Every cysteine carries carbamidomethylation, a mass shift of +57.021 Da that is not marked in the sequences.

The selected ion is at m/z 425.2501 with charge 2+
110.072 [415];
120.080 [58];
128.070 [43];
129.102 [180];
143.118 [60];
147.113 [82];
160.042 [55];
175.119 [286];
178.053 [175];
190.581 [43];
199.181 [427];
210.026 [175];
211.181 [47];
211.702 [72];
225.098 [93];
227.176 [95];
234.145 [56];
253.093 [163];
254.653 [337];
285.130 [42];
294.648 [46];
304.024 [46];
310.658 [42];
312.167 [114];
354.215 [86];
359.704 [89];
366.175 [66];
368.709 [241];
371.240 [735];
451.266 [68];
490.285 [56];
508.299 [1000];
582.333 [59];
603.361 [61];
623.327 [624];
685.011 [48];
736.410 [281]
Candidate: ILDHPVR
Est. probability: 98%
Close rivals: none in contention
Modifications: none
Elemental formula: C38H64N12O10
Precursor error: -1.4 ppm
Explained intensity: 78%
Cleavages seen: 5 of 6
Measured neutral mass: 848.486 Da
Labelled peaks: imm H at 110.072, y1 at 175.119, a2 at 199.181, internal DH-28 at 225.098, b2 at 227.176, internal DH at 253.093, y4^2+ at 254.653, y5^2+ at 312.167, y3-17 at 354.215, y6-18^2+ at 359.704, internal LDH at 366.175, y6^2+ at 368.709, y3 at 371.240, y4-18 at 490.285, y4 at 508.299, y5 at 623.327, y6 at 736.410

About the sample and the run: The digestion used trypsin. Instrument: Q Exactive, HCD.